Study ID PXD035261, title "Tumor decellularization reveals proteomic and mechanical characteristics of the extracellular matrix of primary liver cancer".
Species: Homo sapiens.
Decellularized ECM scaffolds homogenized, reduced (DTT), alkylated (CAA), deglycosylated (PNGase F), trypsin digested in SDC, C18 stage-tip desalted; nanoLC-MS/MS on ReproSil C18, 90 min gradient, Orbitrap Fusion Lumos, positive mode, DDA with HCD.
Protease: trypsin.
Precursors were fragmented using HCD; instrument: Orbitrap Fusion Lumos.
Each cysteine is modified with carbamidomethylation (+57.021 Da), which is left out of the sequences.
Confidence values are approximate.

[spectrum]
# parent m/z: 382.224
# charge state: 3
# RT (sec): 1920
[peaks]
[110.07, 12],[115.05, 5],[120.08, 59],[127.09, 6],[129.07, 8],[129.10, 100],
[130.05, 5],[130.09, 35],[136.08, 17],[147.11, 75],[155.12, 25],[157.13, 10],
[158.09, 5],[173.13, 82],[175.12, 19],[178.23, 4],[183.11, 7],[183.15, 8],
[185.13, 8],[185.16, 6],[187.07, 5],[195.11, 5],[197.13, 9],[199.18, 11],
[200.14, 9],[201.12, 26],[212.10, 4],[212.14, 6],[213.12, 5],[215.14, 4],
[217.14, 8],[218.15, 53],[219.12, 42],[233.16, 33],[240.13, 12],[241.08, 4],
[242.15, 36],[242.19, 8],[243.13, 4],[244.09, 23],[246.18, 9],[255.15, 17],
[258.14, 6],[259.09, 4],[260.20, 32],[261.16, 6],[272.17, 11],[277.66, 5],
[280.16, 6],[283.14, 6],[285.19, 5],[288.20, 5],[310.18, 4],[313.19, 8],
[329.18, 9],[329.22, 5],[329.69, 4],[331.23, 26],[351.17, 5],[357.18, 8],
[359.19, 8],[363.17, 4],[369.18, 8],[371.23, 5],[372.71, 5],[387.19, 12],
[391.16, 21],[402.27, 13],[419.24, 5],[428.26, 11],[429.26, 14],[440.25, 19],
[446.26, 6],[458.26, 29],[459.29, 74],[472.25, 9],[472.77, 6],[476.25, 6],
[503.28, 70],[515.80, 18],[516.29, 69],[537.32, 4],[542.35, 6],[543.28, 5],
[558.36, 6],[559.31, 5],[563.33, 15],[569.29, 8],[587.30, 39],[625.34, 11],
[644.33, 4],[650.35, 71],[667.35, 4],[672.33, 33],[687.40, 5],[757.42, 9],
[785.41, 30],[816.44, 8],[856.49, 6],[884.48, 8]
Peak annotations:
147.11: y1
218.15: y2
331.23: y3
402.27: y4
459.29: y5
558.36: y6
687.40: y7
816.44: y8
472.77: y9(2+)
201.12: b2
329.22: b3
458.26: b4
587.30: b5
129.10: y1-H2O
130.09: y1-NH3
200.14: y2-H2O
183.11: b2-H2O
440.25: b4-H2O
569.29: b5-H2O
173.13: a2
559.31: a5
242.15: int(GAL)
313.19: int(GALA)
357.18: int(EVGA)
369.18: int(KEE-H2O)
371.23: int(LKE)
387.19: int(KEE)
Candidates:
1. SLKEEVGALAK (confident, 99%)
Modifications: none
Calculated mass: 1143.6499 Da
Intensity explained: 42%
Cleavages seen: 9 of 10
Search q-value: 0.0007
Neutral mass: 1143.650 Da
Cleavage: one end was not made by the enzyme
Residues whose order the peaks leave open: S1-L2